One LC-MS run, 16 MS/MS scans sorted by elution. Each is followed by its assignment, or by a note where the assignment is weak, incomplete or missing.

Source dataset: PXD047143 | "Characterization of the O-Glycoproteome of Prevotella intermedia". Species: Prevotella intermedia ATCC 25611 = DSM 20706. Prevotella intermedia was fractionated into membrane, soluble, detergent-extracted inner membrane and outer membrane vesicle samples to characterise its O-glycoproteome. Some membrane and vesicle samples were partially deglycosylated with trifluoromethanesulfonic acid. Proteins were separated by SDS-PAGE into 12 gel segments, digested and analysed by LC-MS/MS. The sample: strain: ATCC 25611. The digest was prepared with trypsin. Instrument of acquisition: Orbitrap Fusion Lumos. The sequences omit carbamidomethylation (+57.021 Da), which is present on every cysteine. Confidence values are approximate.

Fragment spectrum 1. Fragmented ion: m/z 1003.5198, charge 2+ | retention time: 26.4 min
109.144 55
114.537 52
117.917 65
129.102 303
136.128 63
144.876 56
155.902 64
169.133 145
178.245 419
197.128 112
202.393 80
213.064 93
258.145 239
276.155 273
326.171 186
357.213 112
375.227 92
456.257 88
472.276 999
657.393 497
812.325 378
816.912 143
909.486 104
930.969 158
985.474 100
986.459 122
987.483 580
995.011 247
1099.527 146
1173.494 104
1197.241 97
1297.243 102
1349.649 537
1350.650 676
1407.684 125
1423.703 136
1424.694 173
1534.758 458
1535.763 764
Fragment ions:
y2 +EK 276.16
y3 +V 375.23
y4 +P 472.28
y6 +GK 657.39
y11 1407.68
b3 +LKD 357.21
b10 1349.65
b12 +GK 1534.76
y1-H2O 129.10
y2-H2O 258.15
y13-NH3++ 816.91
parent-NH3++ 995.01
internal PV-CO 169.13
internal PV 197.13
internal PVE 326.17
b10 iso1 1350.65
b12 iso1 1535.76
Peptide: LKDLEFRDNW(+31.99)GKPVEK
Confidence: less likely, 35%

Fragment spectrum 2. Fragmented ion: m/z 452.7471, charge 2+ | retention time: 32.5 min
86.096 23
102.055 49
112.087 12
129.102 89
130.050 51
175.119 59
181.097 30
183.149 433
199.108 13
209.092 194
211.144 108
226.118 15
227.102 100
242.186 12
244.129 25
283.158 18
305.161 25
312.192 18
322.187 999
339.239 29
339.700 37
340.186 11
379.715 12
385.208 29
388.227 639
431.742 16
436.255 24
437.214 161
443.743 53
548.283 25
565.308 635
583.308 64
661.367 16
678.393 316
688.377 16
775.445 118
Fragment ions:
y1 +R 175.12
y2 +F 322.19
y3 +D 437.21
y4 +K 565.31
y4++ 283.16
y5 +I 678.39
y5++ 339.70
y6 +P 775.45
y6++ 388.23
b1 +(+42.01)-S 130.05
b2 +P 227.10
b3 +I 340.19
b5 +KD 583.31
y2-NH3 305.16
y4-NH3 548.28
y5-NH3 661.37
y6-NH3++ 379.72
b2-H2O 209.09
a1 102.06
a2 199.11
a3 312.19
parent-H2O++ 443.74
internal PI-CO 183.15
internal PI 211.14
internal IK 242.19
internal KD 244.13
internal PIK 339.24
imm(L/I) 86.10
imm(R-NH3) 112.09
Peptide: (+42.01)-SPIKDFR
Confidence: highly likely, 90%
Calculated mass: 903.4814 Da
Precursor mass error: -2.0 ppm
Matched intensity: 95%
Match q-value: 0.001
Order not shown by the fragments: none

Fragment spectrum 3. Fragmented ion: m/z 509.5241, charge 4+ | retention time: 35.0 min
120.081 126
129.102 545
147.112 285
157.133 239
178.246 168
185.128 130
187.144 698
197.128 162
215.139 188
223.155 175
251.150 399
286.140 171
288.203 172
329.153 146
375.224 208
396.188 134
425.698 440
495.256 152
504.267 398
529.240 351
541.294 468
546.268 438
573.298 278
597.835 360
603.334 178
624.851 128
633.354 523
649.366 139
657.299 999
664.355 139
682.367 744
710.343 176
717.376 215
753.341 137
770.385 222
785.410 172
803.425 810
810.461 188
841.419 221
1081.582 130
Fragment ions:
y1 +K 147.11
y5 682.37
y6 +K 810.46
y9 +GDV 1081.58
y9++ 541.29
y10++ +L 597.84
y11++ +A 633.35
b2 +HI 251.15
b4 +YD 529.24
b5 +Q 657.30
b5++ 329.15
b6 +L 770.39
b7 +A 841.42
y1-H2O 129.10
y8-NH3++ 504.27
b13-NH3++ 717.38
b14-H2O++ 785.41
a2 223.16
internal LA-CO 157.13
internal LA 185.13
internal LGD 286.14
Peptide: HIYDQLALGDVKPHW(+15.99)VK
Confidence: about even, 55%
Runners-up: HIYDQLALGDVKPH(+15.99)WVK, less likely, 10%; HIYDQLALGDVKP(+15.99)HWVK, less likely, 5%

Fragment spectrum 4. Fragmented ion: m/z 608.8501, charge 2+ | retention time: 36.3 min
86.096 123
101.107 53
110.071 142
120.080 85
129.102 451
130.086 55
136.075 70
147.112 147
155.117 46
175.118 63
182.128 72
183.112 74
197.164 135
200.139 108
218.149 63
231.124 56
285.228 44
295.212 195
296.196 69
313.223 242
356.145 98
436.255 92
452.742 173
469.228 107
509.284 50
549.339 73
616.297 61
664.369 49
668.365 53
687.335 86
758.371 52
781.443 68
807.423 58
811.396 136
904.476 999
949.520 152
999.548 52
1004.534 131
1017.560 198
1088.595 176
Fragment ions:
y1 +K 147.11
y2 +A 218.15
y4 +FA 436.26
y5 +I 549.34
y6 +D 664.37
y7 +E(+14.02) 807.42
y8 +P 904.48
y8++ 452.74
y9 +L 1017.56
y9++ 509.28
y10 +A 1088.60
b2 +KA 200.14
b3 +L 313.22
b6 +PE(+14.02)D 668.37
b7 +I 781.44
b9 +FA 999.55
y1-H2O 129.10
y1-NH3 130.09
b2-H2O 182.13
b2-NH3 183.11
b3-H2O 295.21
b3-NH3 296.20
a1 101.11
a3 285.23
internal PE(+14.02)D 356.15
internal LPE(+14.02)D 469.23
internal PE(+14.02)DIF 616.30
internal PE(+14.02)DIFA 687.34
imm(L/I) 86.10
imm(F) 120.08
Peptide: KALPE(+14.02)DIFAAK
Confidence: highly likely, 85%
Calculated mass: 1215.6863 Da
Precursor mass error: -0.6 ppm
Matched intensity: 81%
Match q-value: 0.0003
Order not shown by the fragments: F8-A9

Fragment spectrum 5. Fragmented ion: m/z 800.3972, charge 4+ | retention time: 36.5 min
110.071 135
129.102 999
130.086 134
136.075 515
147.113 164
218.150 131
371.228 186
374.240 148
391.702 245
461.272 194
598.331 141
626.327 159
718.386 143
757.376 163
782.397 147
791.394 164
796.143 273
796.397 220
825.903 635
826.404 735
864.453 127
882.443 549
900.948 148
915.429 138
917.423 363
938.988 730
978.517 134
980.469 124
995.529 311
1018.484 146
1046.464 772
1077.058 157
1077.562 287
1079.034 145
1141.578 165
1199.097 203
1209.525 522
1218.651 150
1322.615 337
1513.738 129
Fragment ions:
y1 +K 147.11
y2 +A 218.15
y4 +GV 374.24
y5 +S 461.27
y6 +H 598.33
y8 +DW(+15.99) 915.43
y13 1513.74
y13++ 757.38
y14++ +H 825.90
y15++ +L 882.44
y16++ +I 938.99
y16+++ 626.33
y17++ +I 995.53
y18++ +Y 1077.06
y19++ +E 1141.58
y20++ +D 1199.10
b3 +KIE 371.23
b8 917.42
b9 +E 1046.46
b10 +Y 1209.53
b11 +I 1322.62
y1-H2O 129.10
y1-NH3 130.09
y7-H2O 782.40
y7-H2O++ 391.70
parent-NH3++++ 796.14
imm(H) 110.07
imm(Y) 136.08
parent-NH3++++ iso1 796.40
y14++ iso1 826.40
y18++ iso1 1077.56
Peptide: KIESENTDEYIILHNIQDKDW(+15.99)HSGVAK
Confidence: more likely than not, 70%

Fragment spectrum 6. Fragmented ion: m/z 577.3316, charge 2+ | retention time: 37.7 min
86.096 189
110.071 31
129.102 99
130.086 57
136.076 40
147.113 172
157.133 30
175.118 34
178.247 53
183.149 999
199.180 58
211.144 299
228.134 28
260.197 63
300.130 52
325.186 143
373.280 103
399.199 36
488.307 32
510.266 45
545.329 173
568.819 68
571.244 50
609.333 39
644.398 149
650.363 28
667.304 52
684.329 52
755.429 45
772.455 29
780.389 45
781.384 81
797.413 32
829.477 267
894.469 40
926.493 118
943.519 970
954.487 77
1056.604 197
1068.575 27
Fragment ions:
y1 +K 147.11
y2 +L 260.20
y3 +L 373.28
y4 +D 488.31
y5 +G 545.33
y6 +V 644.40
y7 +Q 772.46
y8 +G 829.48
y9 +N 943.52
y10 +I 1056.60
b2 +PI 211.14
b3 +N 325.19
b5 +GQ 510.27
b6 +V 609.33
b8 +GD 781.38
b9 +L 894.47
y1-H2O 129.10
y1-NH3 130.09
y7-NH3 755.43
y9-NH3 926.49
a2 183.15
parent-NH3++ 568.82
internal IN 228.13
internal NGQ 300.13
internal NGQV 399.20
imm(L/I) 86.10
Peptide: PINGQVGDLLK
Confidence: almost certain, 99%
Calculated mass: 1152.6503 Da
Precursor mass error: -1.4 ppm
Matched intensity: 88%
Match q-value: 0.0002
Order not shown by the fragments: none

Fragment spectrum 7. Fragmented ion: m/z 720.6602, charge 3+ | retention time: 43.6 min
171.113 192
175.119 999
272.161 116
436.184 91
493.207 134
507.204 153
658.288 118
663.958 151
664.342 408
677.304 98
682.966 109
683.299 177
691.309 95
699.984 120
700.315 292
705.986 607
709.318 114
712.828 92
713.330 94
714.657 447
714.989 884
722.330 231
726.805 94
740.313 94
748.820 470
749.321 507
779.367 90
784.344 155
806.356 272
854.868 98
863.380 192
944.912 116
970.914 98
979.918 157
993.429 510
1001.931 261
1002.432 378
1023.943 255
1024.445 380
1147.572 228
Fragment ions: no ion series assigned
Peptide: none found

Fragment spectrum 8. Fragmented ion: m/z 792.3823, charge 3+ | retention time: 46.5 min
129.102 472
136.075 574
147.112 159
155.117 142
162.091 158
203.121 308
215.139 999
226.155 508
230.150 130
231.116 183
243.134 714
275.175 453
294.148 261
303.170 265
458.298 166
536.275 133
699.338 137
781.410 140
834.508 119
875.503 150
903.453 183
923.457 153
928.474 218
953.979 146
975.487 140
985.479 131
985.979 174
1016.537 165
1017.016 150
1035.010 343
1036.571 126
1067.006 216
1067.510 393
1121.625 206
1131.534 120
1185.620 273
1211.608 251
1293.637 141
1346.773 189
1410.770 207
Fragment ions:
y1 +K 147.11
y2 +M(+15.99) 294.15
y4 +LE 536.28
y5 +Y 699.34
y7 +YL 975.49
y9 +PI 1185.62
y11 +PK 1410.77
y16++ 985.48
y17++ +Y 1067.01
y18++ +E 1131.53
b2 +IE 243.13
y1-H2O 129.10
y2-CH4SO 230.15
y9-CH4SO 1121.63
y11-CH4SO 1346.77
y17-CH4SO++ 1035.01
a2 215.14
internal PK 226.16
imm(Y) 136.08
y16++ iso1 985.98
y17++ iso1 1067.51
Peptide: IEYDEDGE(+14.02)PKPIYLYLEM(+15.99)K
Confidence: less likely, 35%
Runners-up: IEYDE(+14.02)DGEPKPIYLYLEM(+15.99)K, less likely, 35%; IEYD(+14.02)EDGEPKPIYLYLEM(+15.99)K, less likely, 10%; IEYDED(+14.02)GEPKPIYLYLEM(+15.99)K, less likely, 10%

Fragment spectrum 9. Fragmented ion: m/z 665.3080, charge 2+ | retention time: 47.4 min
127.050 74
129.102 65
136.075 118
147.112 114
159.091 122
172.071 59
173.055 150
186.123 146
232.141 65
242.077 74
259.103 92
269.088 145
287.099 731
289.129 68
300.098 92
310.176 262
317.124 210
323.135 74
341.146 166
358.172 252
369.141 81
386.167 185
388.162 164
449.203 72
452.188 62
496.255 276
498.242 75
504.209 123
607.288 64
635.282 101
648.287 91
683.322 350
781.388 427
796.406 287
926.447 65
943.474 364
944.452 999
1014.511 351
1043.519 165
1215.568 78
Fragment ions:
y1 +K 147.11
y2 +Y 310.18
y3 +W 496.26
y6 +DGL 781.39
y7 +Y 944.45
y8 +V 1043.52
b2 +N(+0.98)G 173.06
b3 +N 287.10
b4 +V 386.17
y1-H2O 129.10
y7-H2O 926.45
b3-H2O 269.09
b4-NH3 369.14
a3 259.10
a4 358.17
internal GN 172.07
internal YDGL 449.20
imm(Y) 136.08
imm(W) 159.09
Peptide: N(+0.98)GNVYDGLWYK
Confidence: about even, 60%
Runners-up: NGN(+0.98)VYDGLWYK, less likely, 30%

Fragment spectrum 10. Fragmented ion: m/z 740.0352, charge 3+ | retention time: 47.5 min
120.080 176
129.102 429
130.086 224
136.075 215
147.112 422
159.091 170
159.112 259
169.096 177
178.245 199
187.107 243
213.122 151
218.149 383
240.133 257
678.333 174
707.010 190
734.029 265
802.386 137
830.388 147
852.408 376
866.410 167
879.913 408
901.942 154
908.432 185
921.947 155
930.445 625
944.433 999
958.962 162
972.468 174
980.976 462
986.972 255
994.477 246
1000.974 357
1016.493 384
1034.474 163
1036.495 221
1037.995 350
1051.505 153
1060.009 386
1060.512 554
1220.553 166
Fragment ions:
y1 +K 147.11
y2 +A 218.15
y16++ 852.41
y17++ +V 901.94
y18++ +G 930.45
y19++ +T 980.98
y20++ +A 1016.49
y21++ +S 1060.01
y21+++ 707.01
b2 +VS 187.11
y1-H2O 129.10
y1-NH3 130.09
y18-NH3++ 921.95
y19-NH3++ 972.47
y21-NH3++ 1051.51
b2-H2O 169.10
b3-H2O 240.13
a2 159.11
parent-H2O+++ 734.03
imm(Y) 136.08
y21++ iso1 1060.51
Peptide: VSATGVTYGSVNTAIVAEELAK and a calcium ion in place of two protons (+37.947 Da), position not fixed by the fragments
Confidence: about even, 40%

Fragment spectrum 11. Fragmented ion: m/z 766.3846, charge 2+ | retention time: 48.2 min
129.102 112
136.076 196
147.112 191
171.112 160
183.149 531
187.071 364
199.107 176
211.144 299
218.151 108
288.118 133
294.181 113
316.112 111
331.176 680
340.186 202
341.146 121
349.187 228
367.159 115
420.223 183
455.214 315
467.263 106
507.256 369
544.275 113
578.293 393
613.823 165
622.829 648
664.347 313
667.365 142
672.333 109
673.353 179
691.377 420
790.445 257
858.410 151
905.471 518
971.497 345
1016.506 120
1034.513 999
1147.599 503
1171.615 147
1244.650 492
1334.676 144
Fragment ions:
y1 +K 147.11
y2 +W(+15.99) 349.19
y3 +A 420.22
y4 +S 507.26
y5 +A 578.29
y6 +L 691.38
y7 +V 790.45
y8 +D 905.47
y9 +E 1034.51
y10 +L 1147.60
y11 +P 1244.65
y11++ 622.83
y12++ +T 673.35
b2 +AD 187.07
b3 +T 288.12
y1-H2O 129.10
y2-H2O 331.18
y9-H2O 1016.51
y11-H2O++ 613.82
y12-H2O++ 664.35
b4-H2O 367.16
internal TP-CO 171.11
internal PL-CO 183.15
internal TP 199.11
internal PL 211.14
internal PLE 340.19
internal PLED 455.21
internal PLEDVL 667.37
Peptide: ADTPLEDVLASAW(+15.99)K
Confidence: highly likely, 90%
Calculated mass: 1530.7566 Da
Precursor mass error: -1.3 ppm
Matched intensity: 84%
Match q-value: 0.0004
Species: Prevotella intermedia
Order not shown by the fragments: A1-D2

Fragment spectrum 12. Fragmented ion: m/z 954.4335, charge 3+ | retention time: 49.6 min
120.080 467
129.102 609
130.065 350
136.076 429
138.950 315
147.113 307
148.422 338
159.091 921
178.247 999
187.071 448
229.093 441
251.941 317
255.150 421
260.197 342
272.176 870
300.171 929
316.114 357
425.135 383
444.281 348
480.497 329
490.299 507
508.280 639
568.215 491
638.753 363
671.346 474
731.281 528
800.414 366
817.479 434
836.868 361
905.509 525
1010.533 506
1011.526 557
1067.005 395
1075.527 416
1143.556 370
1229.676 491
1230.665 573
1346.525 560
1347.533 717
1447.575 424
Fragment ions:
y1 +K 147.11
y2 +L 260.20
y4 +TM(+15.99) 508.28
y5 +Y 671.35
b5 568.22
b6 +Y 731.28
b12 1346.53
y1-H2O 129.10
y4-CH4SO 444.28
y8-CH4SO 1010.53
internal GEE 316.11
imm(F) 120.08
imm(Y) 136.08
b12 iso1 1347.53
Peptide: SPMHDYTQGEEAVNNLFQQYTM(+15.99)LK at M+1
Confidence: about even, 50%
Runners-up: SPMHDYTQGEEAVNNLFQ(+0.98)QYTM(+15.99)LK, less likely, 15%; SPMHDYTQGEEAVNNLFQQ(+0.98)YTM(+15.99)LK, less likely, 15%

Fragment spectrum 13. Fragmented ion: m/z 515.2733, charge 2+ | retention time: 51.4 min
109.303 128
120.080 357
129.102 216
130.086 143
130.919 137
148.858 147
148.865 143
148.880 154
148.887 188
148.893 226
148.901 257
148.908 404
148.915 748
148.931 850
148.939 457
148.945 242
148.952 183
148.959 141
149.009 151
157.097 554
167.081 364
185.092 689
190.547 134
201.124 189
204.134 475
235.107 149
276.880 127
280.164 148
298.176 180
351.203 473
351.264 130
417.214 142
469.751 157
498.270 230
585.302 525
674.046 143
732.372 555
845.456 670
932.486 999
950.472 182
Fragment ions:
y2 +GK 204.13
y3 +F 351.20
y4 +F 498.27
y5 +S 585.30
y6 +F 732.37
y7 +L 845.46
y8 +S 932.49
b2 +PS 185.09
b3 +L 298.18
y1-H2O 129.10
y1-NH3 130.09
b2-H2O 167.08
b3-H2O 280.16
a2 157.10
internal SL 201.12
internal FS 235.11
imm(F) 120.08
Peptide: PSLFSFFGK
Confidence: almost certain, 99%
Calculated mass: 1028.5331 Da
Precursor mass error: -1.0 ppm
Matched intensity: 55%
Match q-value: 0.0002
Order not shown by the fragments: G8-K9

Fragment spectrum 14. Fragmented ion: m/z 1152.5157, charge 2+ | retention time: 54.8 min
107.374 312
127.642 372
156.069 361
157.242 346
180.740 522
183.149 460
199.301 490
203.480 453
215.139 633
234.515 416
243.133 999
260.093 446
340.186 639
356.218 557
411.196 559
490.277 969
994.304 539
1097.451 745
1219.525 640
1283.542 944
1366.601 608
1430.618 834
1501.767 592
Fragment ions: no ion series assigned
Peptide: no confident match

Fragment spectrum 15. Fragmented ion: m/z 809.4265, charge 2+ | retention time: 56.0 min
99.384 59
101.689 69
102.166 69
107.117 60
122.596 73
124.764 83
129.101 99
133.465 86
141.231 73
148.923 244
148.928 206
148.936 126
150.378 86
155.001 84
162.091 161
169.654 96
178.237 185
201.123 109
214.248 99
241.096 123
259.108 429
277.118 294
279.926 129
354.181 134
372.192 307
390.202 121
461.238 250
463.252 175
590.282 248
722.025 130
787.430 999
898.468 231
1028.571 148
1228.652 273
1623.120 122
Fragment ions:
y5 463.25
y8 +PNI 787.43
y10 +LQ 1028.57
y12 +AE 1228.65
b2 +(+27.99)-FT 277.12
b3 +I 390.20
b4 +A 461.24
b5 +E 590.28
y1-H2O 129.10
y9-NH3 898.47
b2-H2O 259.11
b3-H2O 372.19
internal IS 201.12
Peptide: (+27.99)-FTIAELQPNISTAGK
Confidence: less likely, 30%
Runners-up: FT(+27.99)IAELQPNISTAGK, less likely, 10%

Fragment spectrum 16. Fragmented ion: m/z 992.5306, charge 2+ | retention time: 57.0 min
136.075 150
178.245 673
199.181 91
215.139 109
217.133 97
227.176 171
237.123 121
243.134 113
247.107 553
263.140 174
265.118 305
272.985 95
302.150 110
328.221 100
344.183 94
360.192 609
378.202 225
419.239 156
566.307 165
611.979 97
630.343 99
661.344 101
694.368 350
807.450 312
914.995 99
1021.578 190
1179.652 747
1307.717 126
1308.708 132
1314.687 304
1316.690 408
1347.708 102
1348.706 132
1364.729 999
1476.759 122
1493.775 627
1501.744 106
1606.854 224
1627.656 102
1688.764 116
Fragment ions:
y2 +PF 263.14
y3 +R 419.24
y4 +F 566.31
y5 +Q 694.37
y6 +L 807.45
y8 +TL 1021.58
y10 +GT 1179.65
y11 +Q 1307.72
y12 +G 1364.73
y13 +E 1493.78
y14 +L 1606.85
b2 +YT 265.12
b3 +L 378.20
y12-NH3 1347.71
y13-NH3 1476.76
b2-H2O 247.11
b3-H2O 360.19
a2 237.12
internal LL-CO 199.18
internal TL 215.14
internal LL 227.18
internal LE 243.13
internal TLL 328.22
imm(Y) 136.08
y12-NH3 iso1 1348.71
Peptide: YTLLEGQGTTLLQFRPF
Confidence: almost certain, 99%
Calculated mass: 1983.0466 Da
Precursor mass error: +0.0 ppm
Matched intensity: 73%
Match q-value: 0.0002
Order not shown by the fragments: Y1-T2, G8-T9, T10-L11, P16-F17